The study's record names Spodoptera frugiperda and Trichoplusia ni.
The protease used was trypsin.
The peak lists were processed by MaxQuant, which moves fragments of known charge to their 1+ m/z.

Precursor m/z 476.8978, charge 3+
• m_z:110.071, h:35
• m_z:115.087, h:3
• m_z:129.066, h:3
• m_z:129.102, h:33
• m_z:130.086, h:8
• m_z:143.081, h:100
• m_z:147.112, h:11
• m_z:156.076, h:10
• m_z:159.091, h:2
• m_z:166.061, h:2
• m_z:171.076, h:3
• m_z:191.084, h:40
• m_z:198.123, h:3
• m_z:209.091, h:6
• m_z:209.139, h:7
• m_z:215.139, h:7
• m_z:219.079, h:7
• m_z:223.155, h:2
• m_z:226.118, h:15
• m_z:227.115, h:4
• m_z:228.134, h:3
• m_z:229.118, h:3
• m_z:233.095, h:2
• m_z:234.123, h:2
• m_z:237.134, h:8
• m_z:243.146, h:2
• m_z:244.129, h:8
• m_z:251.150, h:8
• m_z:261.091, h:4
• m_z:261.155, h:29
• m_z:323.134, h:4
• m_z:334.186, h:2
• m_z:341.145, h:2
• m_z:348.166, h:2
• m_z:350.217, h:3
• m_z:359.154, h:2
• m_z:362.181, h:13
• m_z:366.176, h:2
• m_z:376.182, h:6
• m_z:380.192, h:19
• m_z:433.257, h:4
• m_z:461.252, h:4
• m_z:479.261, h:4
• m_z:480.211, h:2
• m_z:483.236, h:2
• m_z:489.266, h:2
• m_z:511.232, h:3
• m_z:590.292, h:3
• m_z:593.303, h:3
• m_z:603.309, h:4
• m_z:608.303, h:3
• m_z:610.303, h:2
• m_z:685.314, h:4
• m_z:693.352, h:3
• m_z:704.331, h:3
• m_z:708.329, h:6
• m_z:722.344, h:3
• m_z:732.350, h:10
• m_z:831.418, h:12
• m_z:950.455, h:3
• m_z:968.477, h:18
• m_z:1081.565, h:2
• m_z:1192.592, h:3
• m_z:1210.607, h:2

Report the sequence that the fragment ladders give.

Since the precursor at m/z 476.8978 has charge 3+, its neutral mass is 1427.672 Da.

y ions: C-terminus first, starting mass water plus a proton (19.018):
y1 147.112: +128.094 = K
y2 261.155: +114.043 = N
y3 376.182: +115.027 = D
y4 489.266: +113.084 = L/I
y5 603.309: +114.043 = N
y6 732.350: +129.041 = E
y7 831.418: +99.068 = V
y8 968.477: +137.059 = H
y9 1081.565: +113.088 = L/I
y10 1210.607: +129.042 = E
Delta (MH+ - last y): 218.07 = tentatively A + M(+15.99), or M + S, order unknown

Putting the steps together: [218.07 Da]ELHVENLDNK. This is not a full sequence. L is written for L/I.

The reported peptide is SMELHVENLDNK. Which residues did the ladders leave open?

218.07 = SM (calculated 218.073)
Total: 1427.671 Da calculated, 1427.672 Da from the precursor.

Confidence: almost certain, 99%
Peak annotations:
mz,ion
110.071,H immonium
129.102,y1-H2O
130.086,y1-NH3
147.112,y1
191.084,a2
219.079,b2
243.146,y2-H2O
244.129,y2-NH3
261.155,y2
348.166,int. HVE-H2O
350.217,int. LHV
359.154,y3-NH3
362.181,int. ELH-H2O
366.176,int. HVE
376.182,y3
380.192,int. ELH
479.261,int. ELHV
489.266,y4
511.232,int. MELH
603.309,y5
732.350,y6
831.418,y7
968.477,y8
1081.565,y9
1192.592,y10-H2O
1210.607,y10